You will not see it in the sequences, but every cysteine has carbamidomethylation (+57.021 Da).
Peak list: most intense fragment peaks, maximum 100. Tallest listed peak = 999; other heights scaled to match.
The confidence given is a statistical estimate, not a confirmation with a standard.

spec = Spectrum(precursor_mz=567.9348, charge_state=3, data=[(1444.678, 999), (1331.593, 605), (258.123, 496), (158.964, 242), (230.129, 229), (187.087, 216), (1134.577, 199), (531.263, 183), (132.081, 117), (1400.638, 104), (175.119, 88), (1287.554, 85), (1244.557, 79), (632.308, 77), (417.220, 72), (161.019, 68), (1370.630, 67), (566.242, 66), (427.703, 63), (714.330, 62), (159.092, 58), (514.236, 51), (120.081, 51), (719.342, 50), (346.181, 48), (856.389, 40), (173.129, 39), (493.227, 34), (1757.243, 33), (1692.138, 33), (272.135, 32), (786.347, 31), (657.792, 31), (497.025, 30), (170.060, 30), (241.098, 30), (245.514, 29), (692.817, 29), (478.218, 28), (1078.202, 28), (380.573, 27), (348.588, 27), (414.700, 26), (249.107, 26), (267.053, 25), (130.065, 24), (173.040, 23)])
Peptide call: AWISLFNESTNAGNR + a sodium ion in place of a proton (+21.982 Da) (site open) (prob. 0.85)
Protein's organism: Candidatus Nitrosocaldus
Precursor neutral mass: 1700.783 Da
Ions assigned:
ion	m/z
y1+	175.119
y3+	346.181
y4+	417.220
y5+	531.263
y6+	632.308
y7+	719.342
y10++	566.242
y11+	1244.557
y12+	1331.593
y13+	1444.678
b2+	258.123
y2-NH3+	272.135
y5-NH3+	514.236
y12-NH3++	657.792
y13-NH3++	714.330
a2+	230.129
imm(F)	120.081
imm(W)	159.092

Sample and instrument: This one is from Candidatus Nitrosocaldus cavascurensis. The sample: material: cell membrane fraction; medium: freshwater medium with 1 mM ammonium chloride and 1 mM pyruvate; setting: bioreactor batch culture at 68 °C, pH 7.0; extract: n-dodecyl-beta-D-maltoside solubilized membrane proteins, blue-native PAGE gel bands. The digest was prepared with trypsin. The instrument used was Q Exactive HF. Processing: isotope clusters collapsed and converted to charge 1; other peaks left as measured.